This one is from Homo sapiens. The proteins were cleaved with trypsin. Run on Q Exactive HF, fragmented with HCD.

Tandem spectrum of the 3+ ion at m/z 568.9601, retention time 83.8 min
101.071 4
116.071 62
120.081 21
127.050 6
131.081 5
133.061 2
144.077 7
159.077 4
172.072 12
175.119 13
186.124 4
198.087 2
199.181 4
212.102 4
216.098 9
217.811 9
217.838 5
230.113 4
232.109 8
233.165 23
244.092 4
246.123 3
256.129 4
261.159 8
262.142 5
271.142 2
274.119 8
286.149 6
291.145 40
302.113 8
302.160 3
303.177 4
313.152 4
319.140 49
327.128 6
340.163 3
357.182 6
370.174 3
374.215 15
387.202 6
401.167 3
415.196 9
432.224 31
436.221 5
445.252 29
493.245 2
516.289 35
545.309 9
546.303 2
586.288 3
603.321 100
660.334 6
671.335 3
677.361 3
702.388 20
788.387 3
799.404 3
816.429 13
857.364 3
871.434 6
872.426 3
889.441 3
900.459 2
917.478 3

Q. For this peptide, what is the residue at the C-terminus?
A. Arginine (R)

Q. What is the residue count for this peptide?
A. 15 residues long.

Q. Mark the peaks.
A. {"603.321": "y6", "319.140": "b2", "291.145": "a2", "516.289": "y5", "432.224": "b3", "445.252": "y4", "233.165": "internal FI-28", "120.081": "F immonium", "702.388": "y7", "374.215": "y3", "175.119": "y1", "816.429": "y8", "172.072": "b1", "545.309": "b4", "415.196": "b3-17", "216.098": "internal TN", "302.113": "b2-17", "261.159": "internal FI", "144.077": "a1", "660.334": "b5", "286.149": "y2-17", "871.434": "b7-18", "131.081": "internal SA-28", "159.077": "internal SA", "303.177": "y2", "244.092": "internal DQ", "101.071": "Q immonium", "230.113": "internal QT", "212.102": "internal QT-18", "917.478": "y9", "889.441": "b7", "788.387": "b6", "302.160": "y6^2", "799.404": "y8-17", "586.288": "y6-17", "900.459": "y9-17", "198.087": "internal TN-18"}

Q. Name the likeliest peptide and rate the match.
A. {"(+57.02)-NFILDQTNVSAAAQR": "good, 85%"}

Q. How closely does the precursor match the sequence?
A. The calculated m/z comes out at 568.9603, for an error of -0.4 ppm.

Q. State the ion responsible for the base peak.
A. m/z 603.321: y6, the last 6 residues (SAAAQR), charge 1+.

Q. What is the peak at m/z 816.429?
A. m/z 816.429 is assigned as y8, that is, the last 8 residues (NVSAAAQR), charge 1+.

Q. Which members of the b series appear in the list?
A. b1, b2, b3, b4, b5, b6 and b7.